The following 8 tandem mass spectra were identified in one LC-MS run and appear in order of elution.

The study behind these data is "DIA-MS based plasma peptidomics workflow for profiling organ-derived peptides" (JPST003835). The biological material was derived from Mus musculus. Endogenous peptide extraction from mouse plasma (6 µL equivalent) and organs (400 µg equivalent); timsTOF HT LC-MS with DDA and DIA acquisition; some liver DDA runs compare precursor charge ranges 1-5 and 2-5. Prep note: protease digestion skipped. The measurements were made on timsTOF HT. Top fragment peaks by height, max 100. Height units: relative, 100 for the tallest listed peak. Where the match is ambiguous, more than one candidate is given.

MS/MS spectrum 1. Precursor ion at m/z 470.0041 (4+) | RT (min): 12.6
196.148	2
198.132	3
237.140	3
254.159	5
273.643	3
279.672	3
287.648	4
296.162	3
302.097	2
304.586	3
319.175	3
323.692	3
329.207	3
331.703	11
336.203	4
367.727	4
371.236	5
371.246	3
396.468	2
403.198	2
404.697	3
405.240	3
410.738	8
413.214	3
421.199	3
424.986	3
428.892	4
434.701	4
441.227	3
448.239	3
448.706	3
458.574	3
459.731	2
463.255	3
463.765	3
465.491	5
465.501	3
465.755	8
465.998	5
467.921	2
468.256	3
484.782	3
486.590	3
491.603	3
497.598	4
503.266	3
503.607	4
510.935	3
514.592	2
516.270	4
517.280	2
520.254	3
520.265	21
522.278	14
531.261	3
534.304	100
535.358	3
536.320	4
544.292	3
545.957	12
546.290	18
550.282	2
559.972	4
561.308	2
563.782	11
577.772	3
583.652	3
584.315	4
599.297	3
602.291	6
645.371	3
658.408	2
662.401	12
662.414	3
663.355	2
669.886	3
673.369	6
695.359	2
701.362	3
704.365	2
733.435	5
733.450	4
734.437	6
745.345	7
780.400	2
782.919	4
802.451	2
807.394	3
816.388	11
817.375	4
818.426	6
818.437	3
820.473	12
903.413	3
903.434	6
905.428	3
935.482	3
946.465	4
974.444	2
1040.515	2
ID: QLAGTRESVDSAKPRVY (almost certain)
Protein: Vasopressin-neurophysin 2-copeptin (Avp, P35455)
Residues: 152-168
Fragment ions:
y(4) 534.304
b(10)-H2O^2+ 520.265
y(15)^3+ M+1 546.290
y(14)^3+ 522.278
y(5) 662.401
y(15)^3+ 545.957
y(7) 820.473
y(5)^2+ 331.703
b(11)-H2O^2+ 563.782
y(7)^2+ 410.738
y(15)^2+ 818.426
y(6) 733.435
y(14)^2+ 782.919
b(8)-H2O^2+ 413.214
b(12)-H2O^2+ 599.297
y(5)-NH3 645.371
b(3)-NH3 296.162
y(13)^3+ 503.266
parent-H2O^4+ 465.501
y(8)^2+ 468.256
y(8) 935.482
y(16)^3+ 583.652
y(10)^2+ 561.308
b(13)-H2O^2+ 663.355
b(10)-NH3 1040.515
y(7)-H2O 802.451
y(8)-NH3^2+ 459.731
y(4)-NH3 517.280
y(12)-NH3^2+ 695.359

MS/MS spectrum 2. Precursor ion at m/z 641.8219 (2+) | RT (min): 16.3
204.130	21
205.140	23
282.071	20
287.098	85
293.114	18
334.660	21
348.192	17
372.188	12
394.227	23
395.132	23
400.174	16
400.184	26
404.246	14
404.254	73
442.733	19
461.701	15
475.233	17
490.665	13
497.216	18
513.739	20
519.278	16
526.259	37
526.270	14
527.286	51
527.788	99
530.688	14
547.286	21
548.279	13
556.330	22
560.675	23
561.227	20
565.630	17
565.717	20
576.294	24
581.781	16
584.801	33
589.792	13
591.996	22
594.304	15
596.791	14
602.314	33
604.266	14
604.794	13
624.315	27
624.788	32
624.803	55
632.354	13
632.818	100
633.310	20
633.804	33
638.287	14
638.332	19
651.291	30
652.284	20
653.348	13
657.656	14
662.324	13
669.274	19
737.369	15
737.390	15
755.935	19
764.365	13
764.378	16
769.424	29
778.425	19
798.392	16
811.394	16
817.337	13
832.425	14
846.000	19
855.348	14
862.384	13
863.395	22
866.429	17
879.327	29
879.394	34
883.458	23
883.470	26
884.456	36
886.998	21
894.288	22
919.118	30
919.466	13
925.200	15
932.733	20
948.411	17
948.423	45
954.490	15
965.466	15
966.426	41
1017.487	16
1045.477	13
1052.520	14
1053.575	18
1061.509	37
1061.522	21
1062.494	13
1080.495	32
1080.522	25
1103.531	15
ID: NDGLNHLDSLKG (almost certain)
Fragment ions:
parent-H2O^2+ 632.818
b(3) 287.098
y(4) 404.254
y(10)^2+ 527.286
b(9) 966.426
b(10)-H2O 1061.509
b(8) 879.394
y(11)^2+ 584.801
b(6) 651.291
y(7) 769.424
b(4) 400.184
y(11)-NH3^2+ 576.294
y(8) 883.458
parent-NH3^2+ 633.310
y(10) 1053.575
y(8)-NH3 866.429
b(9)-H2O 948.411
y(5) 519.278
b(8)-NH3 862.384
b(10)-NH3 1062.494
y(6) 632.354
b(7) 764.365
a(4) 372.188

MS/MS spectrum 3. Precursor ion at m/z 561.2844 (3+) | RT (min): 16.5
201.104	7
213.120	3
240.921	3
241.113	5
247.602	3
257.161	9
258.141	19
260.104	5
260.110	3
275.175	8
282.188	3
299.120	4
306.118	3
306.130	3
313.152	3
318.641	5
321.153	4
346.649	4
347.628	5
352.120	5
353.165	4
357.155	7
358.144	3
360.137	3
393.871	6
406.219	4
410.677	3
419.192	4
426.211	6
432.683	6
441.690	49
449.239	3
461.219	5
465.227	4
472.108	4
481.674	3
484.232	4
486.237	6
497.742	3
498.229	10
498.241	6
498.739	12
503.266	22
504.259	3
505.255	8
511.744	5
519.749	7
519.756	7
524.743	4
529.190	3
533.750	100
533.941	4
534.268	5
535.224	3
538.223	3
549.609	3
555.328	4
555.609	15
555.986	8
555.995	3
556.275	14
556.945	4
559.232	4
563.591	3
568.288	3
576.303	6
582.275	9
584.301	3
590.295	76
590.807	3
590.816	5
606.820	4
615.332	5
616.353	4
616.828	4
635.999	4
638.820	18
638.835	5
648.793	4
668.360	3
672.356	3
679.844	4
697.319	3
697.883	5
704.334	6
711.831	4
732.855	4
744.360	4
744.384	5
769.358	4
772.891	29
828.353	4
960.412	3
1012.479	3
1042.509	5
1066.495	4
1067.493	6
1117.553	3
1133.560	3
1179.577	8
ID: HGEESRADIAIPMQK (almost certain)
Fragment ions:
b(10)^2+ 533.750
b(11)^2+ 590.295
b(8)^2+ 441.690
y(14)^2+ 772.891
y(4) 503.266
y(2)-NH3 258.141
b(12)^2+ 638.820
parent-NH3^3+ 555.609
b(9)^2+ 498.229
y(2)-H2O 257.161
y(2) 275.175
b(11) 1179.577
b(8)-H2O^2+ 432.683
y(4)-NH3 486.237
b(13)^2+ 704.334
y(11)^2+ 615.332
y(13)^2+ 744.384
y(5) 616.353
y(11)-NH3^2+ 606.820
y(3) 406.219
b(10) 1066.495
b(10)-H2O^2+ 524.743
y(8)-H2O^2+ 449.239
b(3)-H2O 306.118

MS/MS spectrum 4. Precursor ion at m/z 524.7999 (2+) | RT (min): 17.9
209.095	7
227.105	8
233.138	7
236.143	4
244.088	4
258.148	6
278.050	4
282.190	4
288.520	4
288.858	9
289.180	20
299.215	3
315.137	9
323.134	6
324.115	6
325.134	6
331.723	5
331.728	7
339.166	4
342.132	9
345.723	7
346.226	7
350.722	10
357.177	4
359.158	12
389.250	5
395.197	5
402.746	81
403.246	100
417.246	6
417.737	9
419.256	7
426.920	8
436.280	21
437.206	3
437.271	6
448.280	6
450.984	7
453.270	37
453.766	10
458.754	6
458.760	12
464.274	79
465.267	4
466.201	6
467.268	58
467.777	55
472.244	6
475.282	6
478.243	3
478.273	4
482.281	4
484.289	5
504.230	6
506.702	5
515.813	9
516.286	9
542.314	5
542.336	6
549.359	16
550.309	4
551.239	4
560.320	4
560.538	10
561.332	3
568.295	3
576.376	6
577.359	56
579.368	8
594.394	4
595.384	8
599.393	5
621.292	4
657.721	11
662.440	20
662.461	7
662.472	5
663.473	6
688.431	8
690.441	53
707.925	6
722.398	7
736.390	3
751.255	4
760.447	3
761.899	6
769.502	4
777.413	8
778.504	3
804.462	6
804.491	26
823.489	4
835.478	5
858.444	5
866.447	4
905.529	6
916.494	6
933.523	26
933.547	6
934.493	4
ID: RGIHLINEP (almost certain)
Protein: Alpha-tocopherol transfer protein (Ttpa, Q8BWP5)
Residues: 192-200
Fragment ions:
b(7)^2+ 402.746
b(4) 464.274
b(8)^2+ 467.268
b(5) 577.359
b(6) 690.441
b(7) 804.491
b(8) 933.523
a(4) 436.280
b(5)^2+ 289.180
a(5) 549.359
y(3) 359.158
y(3)-NH3 342.132
parent-NH3^2+ 516.286
y(2)-H2O 227.105
b(6)^2+ 345.723
b(8)-NH3 916.494
b(8)-NH3^2+ 458.754
y(4) 472.244
a(8) 905.529
y(7) 835.478
int INE 357.177
int INE-H2O 339.166
b(5)-NH3 560.320
y(5)-NH3 568.295
a(3) 299.215

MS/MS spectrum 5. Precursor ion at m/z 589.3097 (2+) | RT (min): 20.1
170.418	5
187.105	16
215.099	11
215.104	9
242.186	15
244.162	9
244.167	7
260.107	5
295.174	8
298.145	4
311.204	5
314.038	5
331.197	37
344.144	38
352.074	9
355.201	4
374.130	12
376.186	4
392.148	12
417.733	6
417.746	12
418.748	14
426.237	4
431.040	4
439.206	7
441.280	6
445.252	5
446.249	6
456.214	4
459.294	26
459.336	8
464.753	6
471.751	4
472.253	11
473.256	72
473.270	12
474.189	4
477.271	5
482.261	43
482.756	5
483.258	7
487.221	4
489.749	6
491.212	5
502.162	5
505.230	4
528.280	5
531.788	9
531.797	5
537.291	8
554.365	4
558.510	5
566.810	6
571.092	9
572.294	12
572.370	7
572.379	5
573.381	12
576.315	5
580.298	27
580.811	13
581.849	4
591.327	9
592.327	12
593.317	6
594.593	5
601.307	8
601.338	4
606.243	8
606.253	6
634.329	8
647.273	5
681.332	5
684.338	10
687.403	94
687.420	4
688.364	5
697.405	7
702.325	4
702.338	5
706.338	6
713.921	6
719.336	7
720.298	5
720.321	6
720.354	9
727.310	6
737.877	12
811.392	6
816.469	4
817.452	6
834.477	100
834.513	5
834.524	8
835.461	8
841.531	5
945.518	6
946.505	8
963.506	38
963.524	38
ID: DVEFDIKSPK (almost certain)
Protein: AHNAK nucleoprotein (Ahnak, E9Q616)
Residues: 4872-4881
Fragment ions:
y(7) 834.477
y(6) 687.403
y(8)-H2O^2+ 473.256
y(8)^2+ 482.261
y(8) 963.506
b(3) 344.144
y(3) 331.197
parent-H2O^2+ 580.298
y(4) 459.294
a(2) 187.105
int IK 242.186
int EFD 392.148
y(7)^2+ 417.746
b(2) 215.104
b(5) 606.243
y(8)-NH3 946.505
b(6) 719.336
y(2) 244.167
y(4)-H2O 441.280
y(7)-NH3 817.452
y(8)-H2O 945.518
y(9)^2+ 531.797
b(4) 491.212
y(5) 572.379
int EFDI 505.230
int VEF 376.186
y(5)-H2O 554.365
y(7)-H2O 816.469

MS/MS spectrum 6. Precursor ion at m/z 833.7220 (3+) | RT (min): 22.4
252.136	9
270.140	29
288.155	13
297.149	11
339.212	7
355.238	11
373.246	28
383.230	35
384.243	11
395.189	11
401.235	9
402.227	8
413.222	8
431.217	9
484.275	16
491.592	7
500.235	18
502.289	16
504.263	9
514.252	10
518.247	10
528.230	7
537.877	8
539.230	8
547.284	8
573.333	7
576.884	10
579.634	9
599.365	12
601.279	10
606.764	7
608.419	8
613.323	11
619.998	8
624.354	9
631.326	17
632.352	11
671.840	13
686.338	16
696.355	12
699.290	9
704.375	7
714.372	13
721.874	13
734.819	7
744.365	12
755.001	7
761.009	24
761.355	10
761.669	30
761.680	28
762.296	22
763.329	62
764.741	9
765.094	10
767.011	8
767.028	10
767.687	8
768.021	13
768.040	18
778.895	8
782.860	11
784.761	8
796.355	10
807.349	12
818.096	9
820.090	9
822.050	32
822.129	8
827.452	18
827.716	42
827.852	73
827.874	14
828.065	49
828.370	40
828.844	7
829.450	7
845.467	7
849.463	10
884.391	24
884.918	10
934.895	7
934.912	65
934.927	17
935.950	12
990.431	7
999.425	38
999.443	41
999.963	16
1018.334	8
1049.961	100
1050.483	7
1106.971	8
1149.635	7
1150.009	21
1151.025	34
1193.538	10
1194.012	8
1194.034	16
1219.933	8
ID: LSSLTETIEGADAEDGHSPGEQQK (almost certain)
Fragment ions:
y(20)^2+ 1049.961
y(16)^2+ 827.852
y(18)^2+ 934.912
y(15)^2+ 763.329
parent-H2O^3+ 827.716
y(19)^2+ 999.443
b(4)-H2O 383.230
b(3)-H2O 270.140
a(4) 373.246
y(17)^2+ 884.391
y(22)^2+ 1150.009
b(8)-H2O 827.452
b(6) 631.326
y(6) 686.338
y(23)^2+ M+1 1194.034
b(5)-H2O 484.275
b(5) 502.289
b(3) 288.155
b(7)-H2O 714.372
b(6)-H2O 613.323
y(23)^2+ 1193.538
y(4)-H2O 514.252
b(4) 401.235
int SLTE 431.217
y(13)^2+ 699.290
y(22)^3+ 767.011
y(19)-H2O^2+ 990.431
b(8) 845.467
y(14)^2+ 734.819

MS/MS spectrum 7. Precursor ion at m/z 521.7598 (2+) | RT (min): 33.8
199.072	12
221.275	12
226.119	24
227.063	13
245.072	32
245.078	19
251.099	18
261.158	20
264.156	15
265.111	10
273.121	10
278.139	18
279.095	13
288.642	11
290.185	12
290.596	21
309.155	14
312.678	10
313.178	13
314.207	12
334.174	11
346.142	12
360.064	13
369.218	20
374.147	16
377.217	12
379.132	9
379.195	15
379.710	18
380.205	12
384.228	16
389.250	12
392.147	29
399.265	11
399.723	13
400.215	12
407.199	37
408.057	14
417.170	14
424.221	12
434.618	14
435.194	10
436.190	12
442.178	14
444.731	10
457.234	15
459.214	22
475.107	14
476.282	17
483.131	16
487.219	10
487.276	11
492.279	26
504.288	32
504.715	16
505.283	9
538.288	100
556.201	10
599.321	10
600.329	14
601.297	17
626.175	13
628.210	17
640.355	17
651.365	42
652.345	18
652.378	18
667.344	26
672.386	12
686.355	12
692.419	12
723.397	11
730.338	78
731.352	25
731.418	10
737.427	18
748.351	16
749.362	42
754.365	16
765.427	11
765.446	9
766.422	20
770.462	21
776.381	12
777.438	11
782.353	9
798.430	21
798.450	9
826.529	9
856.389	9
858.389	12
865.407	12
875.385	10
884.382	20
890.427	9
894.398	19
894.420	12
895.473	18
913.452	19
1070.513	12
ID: EDFLKDYI (almost certain)
Protein: Probable ATP-dependent RNA helicase DDX5 (Ddx5, Q61656)
Residues: 291-298
Fragment ions:
y(4) 538.288
b(6)-H2O 730.338
y(5) 651.365
b(3) 392.147
y(6) 798.430
y(7) 913.452
b(2) 245.078
b(7)-NH3 894.398
y(7)-H2O 895.473
b(6) 748.351
y(7)^2+ 457.234
b(2)-H2O 227.063
y(6)^2+ 399.723
b(4)-H2O 487.219

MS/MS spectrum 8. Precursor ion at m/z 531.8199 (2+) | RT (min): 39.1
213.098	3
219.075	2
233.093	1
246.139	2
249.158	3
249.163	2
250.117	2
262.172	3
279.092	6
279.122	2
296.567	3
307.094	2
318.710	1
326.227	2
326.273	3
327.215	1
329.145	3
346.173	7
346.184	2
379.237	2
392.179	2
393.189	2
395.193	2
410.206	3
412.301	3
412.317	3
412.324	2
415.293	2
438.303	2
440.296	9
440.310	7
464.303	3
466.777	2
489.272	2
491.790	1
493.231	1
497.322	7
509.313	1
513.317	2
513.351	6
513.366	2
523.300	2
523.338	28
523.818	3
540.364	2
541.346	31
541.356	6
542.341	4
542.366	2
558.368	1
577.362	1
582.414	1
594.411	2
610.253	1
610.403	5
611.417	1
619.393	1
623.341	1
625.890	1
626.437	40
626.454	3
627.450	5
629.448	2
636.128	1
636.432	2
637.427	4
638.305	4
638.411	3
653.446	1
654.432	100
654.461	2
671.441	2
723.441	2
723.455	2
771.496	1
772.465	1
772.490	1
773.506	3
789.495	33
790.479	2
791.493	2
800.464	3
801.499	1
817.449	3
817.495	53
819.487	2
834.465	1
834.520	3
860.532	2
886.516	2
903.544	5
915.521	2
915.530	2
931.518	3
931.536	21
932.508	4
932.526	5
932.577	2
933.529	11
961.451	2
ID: RGILTLYNL (almost certain)
Protein: Very long chain fatty acid elongase 2 (Elovl2, Q9JLJ4)
Residues: 65-73
Fragment ions:
b(6) 654.432
b(7) 817.495
a(6) 626.437
a(7) 789.495
b(5) 541.346
b(5)-H2O 523.338
b(8) 931.536
b(4) 440.296
a(5) 513.351
a(8) 903.544
b(7)-NH3 800.464
b(5)-H2O^2+ 262.172
a(4) 412.301
y(3)-NH3 392.179
parent-NH3^2+ 523.300
b(6)-H2O^2+ 318.710
y(5) 623.341
b(3) 327.215